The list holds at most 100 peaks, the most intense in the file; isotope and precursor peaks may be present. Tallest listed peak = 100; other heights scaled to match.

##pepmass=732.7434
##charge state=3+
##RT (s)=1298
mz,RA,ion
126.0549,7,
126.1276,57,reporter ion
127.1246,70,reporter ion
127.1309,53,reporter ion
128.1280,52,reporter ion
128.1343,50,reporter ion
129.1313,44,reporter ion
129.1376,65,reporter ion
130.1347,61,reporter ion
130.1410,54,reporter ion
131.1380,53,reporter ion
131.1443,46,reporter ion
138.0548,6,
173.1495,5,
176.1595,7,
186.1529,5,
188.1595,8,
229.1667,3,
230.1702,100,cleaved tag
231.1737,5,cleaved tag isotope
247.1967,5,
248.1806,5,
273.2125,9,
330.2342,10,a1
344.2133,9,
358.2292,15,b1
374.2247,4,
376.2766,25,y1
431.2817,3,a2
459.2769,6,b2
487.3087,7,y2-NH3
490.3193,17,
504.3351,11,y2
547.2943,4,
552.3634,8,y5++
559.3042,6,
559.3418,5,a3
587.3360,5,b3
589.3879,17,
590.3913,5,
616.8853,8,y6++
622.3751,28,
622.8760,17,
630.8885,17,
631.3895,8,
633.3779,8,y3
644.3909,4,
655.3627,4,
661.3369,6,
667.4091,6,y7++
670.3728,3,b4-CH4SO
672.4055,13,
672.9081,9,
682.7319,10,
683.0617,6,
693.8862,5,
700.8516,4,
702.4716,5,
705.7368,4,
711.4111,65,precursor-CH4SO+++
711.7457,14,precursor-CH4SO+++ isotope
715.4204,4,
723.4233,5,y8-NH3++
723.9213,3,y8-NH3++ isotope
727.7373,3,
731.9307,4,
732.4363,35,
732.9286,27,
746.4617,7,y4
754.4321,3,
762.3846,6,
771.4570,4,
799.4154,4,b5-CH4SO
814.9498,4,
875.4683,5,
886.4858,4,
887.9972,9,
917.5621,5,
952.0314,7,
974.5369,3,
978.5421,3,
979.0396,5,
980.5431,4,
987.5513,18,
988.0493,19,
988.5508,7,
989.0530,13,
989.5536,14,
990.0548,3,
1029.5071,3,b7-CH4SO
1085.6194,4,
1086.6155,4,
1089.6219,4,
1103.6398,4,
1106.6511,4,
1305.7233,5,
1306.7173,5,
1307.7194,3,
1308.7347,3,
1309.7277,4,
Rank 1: (+229.16)-QTQM(+15.99)ETEK(+229.16)LEQK(+229.16)
How sure: 0.99
Modifications: a TMT 6/10/11-plex tag on the N-terminus, oxidation on M4, a TMT 6/10/11-plex tag on K8 and a TMT 6/10/11-plex tag on K12; Monoisotopic mass: 2195.2076 Da; Mass error: +0.3 ppm; Intensity explained: 65%; Backbone bonds with an ion: 10 of 11; From protein: Presequence protease, mitochondrial (Pitrm1, A0A0G2K6D5); Precursor neutral mass: 2195.208 Da

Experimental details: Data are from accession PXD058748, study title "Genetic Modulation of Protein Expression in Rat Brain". This one is from Rattus norvegicus. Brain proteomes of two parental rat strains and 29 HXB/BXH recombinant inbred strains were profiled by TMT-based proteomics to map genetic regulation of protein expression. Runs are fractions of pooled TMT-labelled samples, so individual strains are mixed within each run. Conditions of this sample: material: whole brain. Digestion of the proteins employed trypsin. MS instrument: Orbitrap Fusion | fragmentation: HCD.